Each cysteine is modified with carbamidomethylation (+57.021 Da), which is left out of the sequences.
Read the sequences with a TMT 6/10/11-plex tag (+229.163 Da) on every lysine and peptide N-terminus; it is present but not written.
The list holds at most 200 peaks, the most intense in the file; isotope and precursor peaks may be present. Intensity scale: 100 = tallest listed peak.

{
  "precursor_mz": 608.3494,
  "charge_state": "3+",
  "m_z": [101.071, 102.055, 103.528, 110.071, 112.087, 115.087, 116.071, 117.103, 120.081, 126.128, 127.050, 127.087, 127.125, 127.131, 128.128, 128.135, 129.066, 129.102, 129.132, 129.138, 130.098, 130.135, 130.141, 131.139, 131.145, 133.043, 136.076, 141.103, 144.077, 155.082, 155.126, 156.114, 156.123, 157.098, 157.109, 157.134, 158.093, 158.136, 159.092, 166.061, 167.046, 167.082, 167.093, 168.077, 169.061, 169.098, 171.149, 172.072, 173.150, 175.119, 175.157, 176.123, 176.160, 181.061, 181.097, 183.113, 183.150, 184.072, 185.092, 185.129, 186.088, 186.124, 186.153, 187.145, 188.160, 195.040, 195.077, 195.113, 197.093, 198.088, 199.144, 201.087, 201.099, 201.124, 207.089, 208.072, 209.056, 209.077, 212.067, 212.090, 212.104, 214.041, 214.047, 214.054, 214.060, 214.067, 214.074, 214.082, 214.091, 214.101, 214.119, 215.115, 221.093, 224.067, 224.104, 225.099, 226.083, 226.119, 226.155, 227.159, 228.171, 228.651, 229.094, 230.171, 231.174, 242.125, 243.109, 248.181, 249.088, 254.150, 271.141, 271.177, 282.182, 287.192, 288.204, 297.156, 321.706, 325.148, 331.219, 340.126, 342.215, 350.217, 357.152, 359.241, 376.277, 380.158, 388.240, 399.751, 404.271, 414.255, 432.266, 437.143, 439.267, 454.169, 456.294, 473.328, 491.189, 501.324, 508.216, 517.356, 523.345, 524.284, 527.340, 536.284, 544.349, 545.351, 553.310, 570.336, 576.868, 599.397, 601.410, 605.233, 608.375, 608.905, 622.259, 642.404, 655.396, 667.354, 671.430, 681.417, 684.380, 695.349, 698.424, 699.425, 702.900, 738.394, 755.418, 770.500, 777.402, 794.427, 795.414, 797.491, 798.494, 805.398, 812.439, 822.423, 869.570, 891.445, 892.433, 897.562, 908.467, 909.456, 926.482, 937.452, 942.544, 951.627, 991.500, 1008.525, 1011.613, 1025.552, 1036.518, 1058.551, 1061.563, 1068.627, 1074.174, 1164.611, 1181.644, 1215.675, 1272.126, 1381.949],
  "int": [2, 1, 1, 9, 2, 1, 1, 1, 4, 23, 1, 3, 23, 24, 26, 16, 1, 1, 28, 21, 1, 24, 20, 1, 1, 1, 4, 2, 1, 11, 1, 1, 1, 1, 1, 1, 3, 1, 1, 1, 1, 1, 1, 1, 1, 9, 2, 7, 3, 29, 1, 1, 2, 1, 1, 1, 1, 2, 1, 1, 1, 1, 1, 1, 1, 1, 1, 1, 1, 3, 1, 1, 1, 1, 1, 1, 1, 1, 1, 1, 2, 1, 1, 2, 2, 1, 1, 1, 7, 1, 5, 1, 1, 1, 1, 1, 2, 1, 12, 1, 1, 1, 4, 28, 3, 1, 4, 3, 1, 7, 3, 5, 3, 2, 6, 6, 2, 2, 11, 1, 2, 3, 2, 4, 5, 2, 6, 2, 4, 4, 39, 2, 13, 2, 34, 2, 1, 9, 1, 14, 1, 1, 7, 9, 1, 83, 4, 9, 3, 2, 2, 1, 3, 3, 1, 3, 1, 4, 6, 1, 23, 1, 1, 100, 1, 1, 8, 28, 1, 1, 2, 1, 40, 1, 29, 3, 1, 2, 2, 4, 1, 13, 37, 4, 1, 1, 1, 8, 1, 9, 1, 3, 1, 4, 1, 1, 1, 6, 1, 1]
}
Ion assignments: 101.071 is int. GA-28 | 112.087 is imm(R-17) | 126.128 is tag reporter | 127.087 is int. PG-28 | 127.125 is tag reporter | 127.131 is tag reporter | 128.128 is tag reporter | 128.135 is tag reporter | 129.066 is int. GA | 129.102 is int. GV-28 | 129.132 is tag reporter | 129.138 is tag reporter | 130.135 is tag reporter | 130.141 is tag reporter | 131.139 is tag reporter | 131.145 is tag reporter | 141.103 is int. PA-28 | 144.077 is int. NG-28 | 155.082 is int. PG | 157.098 is int. GV | 157.109 is y1-18 | 157.134 is int. AI-28 | 158.093 is y1-17 | 169.098 is int. PA | 171.149 is int. VV-28 | 172.072 is int. NG | 175.119 is y1 | 176.123 is y1 iso1 | 185.129 is int. AI | 186.088 is int. AN | 186.124 is int. VN-28 | 199.144 is int. VV | 201.099 is int. NN-28 | 212.104 is int. NP | 214.119 is int. VN | 228.651 is y4(2+) | 229.094 is int. NN | 230.171 is tag ion | 231.174 is tag ion iso1 | 243.109 is int. NGA | 254.150 is int. PGV | 271.141 is int. VNG | 271.177 is y2-17 | 282.182 is int. PAI | 288.204 is y2 | 331.219 is b1 | 342.215 is y3-17 | 357.152 is int. NGAN | 359.241 is y3 | 404.271 is a2 | 414.255 is b2-18 | 432.266 is b2 | 439.267 is y4-17 | 456.294 is y4 | 517.356 is a3 | 524.284 is int. PGVVNG | 527.340 is b3-18 | 545.351 is b3 | 553.310 is y5-17 | 570.336 is y5 | 642.404 is b4 | 667.354 is y6-17 | 671.430 is a5 | 681.417 is b5-18 | 684.380 is y6 | 699.425 is b5 | 738.394 is y7-17 | 755.418 is y7 | 770.500 is a6 | 795.414 is y8-17 | 798.494 is b6 | 812.439 is y8 | 869.570 is a7 | 897.562 is b7 | 909.456 is y9-17 | 926.482 is y9 | 1008.525 is y10-17 | 1011.613 is b8 | 1025.552 is y10 | 1068.627 is b9 | 1164.611 is y12-17 | 1181.644 is y12
Top candidate: TTLPGVVNGANNPAIR
How sure: confident
Molecular formula: C76[13C]4H136N23[15N]O24
Theoretical neutral mass: 1822.0264 Da
Mass error: -0.0 ppm
Backbone bonds with an ion: 15 of 15
Taxon: Homo sapiens

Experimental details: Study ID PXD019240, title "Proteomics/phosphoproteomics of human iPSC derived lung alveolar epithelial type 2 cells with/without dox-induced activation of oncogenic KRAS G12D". Organism: Homo sapiens. Sample details: strain: iPSC line with NKX2-1 GFP and SFTPC tdTomato reporters; material: iPSC-derived alveolar epithelial type 2 cells; genotype: doxycycline-inducible KRAS G12D in AAVS1; extract: whole proteome; tmt mix: doxycycline vs vehicle. Protein digestion was performed with trypsin. MS instrument: Q Exactive HF-X. The software merged each recognised isotope cluster into one peak at charge 1.